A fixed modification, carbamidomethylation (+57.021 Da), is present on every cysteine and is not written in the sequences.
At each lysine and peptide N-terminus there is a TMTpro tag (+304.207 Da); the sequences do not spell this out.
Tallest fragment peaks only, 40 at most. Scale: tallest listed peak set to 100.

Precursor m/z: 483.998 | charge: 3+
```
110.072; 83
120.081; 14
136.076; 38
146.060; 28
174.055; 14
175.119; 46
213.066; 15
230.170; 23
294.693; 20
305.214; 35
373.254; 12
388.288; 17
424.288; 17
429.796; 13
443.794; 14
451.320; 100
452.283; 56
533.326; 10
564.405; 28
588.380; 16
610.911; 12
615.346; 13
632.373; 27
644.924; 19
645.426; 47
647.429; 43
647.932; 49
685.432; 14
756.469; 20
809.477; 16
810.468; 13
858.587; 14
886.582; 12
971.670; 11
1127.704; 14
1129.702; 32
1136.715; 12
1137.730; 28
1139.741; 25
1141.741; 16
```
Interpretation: RIQALLK
Confidence in the match: doubtful, 35%
Other candidates: RLQALLK, doubtful, 35%; RLQAIIK, doubtful, 15%; other, doubtful, 15%
Mass alone cannot separate the I and L versions.
Precursor neutral mass: 1448.972 Da
Peak labels (best match):
```
110.072; 83 ?
120.081; 14 ?
136.076; 38 ?
146.060; 28 ?
174.055; 14 ?
175.119; 46 ?
213.066; 15 ?
230.170; 23 ?
294.693; 20 ?
305.214; 35 tag ion
373.254; 12 ?
388.288; 17 ?
424.288; 17 ?
429.796; 13 ?
443.794; 14 b5^2+
451.320; 100 y1
452.283; 56 ?
533.326; 10 ?
564.405; 28 y2
588.380; 16 ?
610.911; 12 ?
615.346; 13 ?
632.373; 27 ?
644.924; 19 ?
645.426; 47 ?
647.429; 43 ?
647.932; 49 ?
685.432; 14 b3-17
756.469; 20 b4-17
809.477; 16 ?
810.468; 13 ?
858.587; 14 a5
886.582; 12 b5
971.670; 11 ?
1127.704; 14 ?
1129.702; 32 ?
1136.715; 12 ?
1137.730; 28 ?
1139.741; 25 ?
1141.741; 16 ?
```

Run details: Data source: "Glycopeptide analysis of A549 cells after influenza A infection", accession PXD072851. Sample details: organism: Homo sapiens; influenza A virus; strain: A549; material: cells; fraction: F14. Enzyme used for proteolysis: trypsin. Acquired with HCD fragmentation.